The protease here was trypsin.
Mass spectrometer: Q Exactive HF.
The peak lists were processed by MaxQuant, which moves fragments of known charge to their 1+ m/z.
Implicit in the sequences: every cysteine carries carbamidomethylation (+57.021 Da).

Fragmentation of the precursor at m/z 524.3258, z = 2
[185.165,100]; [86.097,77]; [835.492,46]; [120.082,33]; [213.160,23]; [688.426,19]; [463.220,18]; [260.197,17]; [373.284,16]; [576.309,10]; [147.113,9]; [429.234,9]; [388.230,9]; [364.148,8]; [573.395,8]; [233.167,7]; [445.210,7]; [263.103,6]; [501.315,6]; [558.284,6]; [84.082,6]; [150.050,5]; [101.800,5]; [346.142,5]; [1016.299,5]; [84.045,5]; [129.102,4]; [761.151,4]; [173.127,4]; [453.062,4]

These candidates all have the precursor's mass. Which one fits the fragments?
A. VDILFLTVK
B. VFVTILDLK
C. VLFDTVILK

Result: C, VLFDTVILK. Matching the b and y ions to the spectrum gives 1 for A, 2 for B and 8 for C.

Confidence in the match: 99%
Matched peaks: 147.113 is y1, 260.197 is y2, 373.284 is y3, 573.395 is y5, 688.426 is y6, 835.492 is y7, 213.160 is b2, 576.309 is b5, 129.102 is y1-H2O, 185.165 is a2, 263.103 is int FD, 346.142 is int FDT-H2O, 364.148 is int FDT, 429.234 is int DTVI, 463.220 is int FDTV, 84.082 is imm. K-NH3, 86.097 is imm. L/I, 120.082 is imm. F